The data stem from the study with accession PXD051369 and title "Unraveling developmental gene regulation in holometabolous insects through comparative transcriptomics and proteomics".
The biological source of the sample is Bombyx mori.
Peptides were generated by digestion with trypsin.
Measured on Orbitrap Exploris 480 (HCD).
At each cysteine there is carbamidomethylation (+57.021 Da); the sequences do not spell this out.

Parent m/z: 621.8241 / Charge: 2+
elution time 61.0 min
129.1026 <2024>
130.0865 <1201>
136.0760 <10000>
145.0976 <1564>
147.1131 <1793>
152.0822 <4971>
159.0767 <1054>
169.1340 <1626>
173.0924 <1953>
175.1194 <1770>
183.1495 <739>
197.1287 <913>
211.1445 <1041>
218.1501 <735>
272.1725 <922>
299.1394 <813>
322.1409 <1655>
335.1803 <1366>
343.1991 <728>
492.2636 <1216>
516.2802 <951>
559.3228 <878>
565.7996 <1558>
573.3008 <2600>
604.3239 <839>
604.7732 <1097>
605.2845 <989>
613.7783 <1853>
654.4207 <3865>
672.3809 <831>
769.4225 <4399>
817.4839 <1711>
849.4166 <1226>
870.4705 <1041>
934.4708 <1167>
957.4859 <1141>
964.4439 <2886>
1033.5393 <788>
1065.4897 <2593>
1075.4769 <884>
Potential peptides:
1. TALGMPVGPGSQK (strong, 90%)
Modified residues: none
Theoretical neutral mass: 1241.6438 Da
Error: -8.2 ppm
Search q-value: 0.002
From protein: PSP proline-rich domain-containing protein (A0A8R1WFC0)
Residues: 643-655
Neutral mass: 1241.634 Da
Explained peaks:
* 147.1131 = y1
* 516.2802 = y5
* 573.3008 = y6
* 769.4225 = y8
* 957.4859 = y10
* 173.0924 = b2
* 343.1991 = b4
* 129.1026 = y1-H2O
* 130.0865 = y1-NH3
* 145.0976 = a2